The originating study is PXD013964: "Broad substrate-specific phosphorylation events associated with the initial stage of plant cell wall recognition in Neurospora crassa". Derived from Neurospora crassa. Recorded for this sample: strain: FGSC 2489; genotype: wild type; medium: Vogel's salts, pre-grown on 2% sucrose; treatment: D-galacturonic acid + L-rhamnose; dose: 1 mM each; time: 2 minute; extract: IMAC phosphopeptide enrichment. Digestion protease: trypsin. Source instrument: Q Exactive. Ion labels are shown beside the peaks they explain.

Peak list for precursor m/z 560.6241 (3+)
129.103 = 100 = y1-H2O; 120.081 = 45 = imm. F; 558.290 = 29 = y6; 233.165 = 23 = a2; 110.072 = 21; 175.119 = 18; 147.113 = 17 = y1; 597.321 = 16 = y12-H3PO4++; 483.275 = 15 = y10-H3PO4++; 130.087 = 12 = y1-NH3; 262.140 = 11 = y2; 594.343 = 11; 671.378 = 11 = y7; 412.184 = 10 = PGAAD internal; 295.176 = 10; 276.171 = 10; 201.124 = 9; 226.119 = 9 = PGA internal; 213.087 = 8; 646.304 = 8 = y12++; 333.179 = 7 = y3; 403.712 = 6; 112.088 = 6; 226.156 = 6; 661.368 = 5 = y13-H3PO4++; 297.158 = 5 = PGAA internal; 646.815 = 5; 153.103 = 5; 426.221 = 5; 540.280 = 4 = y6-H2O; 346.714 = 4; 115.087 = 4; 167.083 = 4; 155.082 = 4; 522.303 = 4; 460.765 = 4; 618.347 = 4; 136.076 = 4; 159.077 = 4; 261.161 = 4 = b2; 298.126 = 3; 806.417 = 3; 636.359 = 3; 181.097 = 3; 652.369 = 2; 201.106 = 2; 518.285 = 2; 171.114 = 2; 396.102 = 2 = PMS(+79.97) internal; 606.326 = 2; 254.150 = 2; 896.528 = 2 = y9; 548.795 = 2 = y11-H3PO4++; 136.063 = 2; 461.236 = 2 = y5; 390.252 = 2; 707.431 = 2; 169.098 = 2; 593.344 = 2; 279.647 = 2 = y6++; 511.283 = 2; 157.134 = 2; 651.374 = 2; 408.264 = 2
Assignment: IFKPMS(+79.97)PKLPGAADK - confident, 99%
Chemical formula: C74H123N18O22PS
Precursor mass error: -0.8 ppm
Explained intensity: 63%
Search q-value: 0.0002
Measured neutral mass: 1678.850 Da
Order not fixed by the main ion series: I1-F2, P4-S6, P7-K8, G11-A12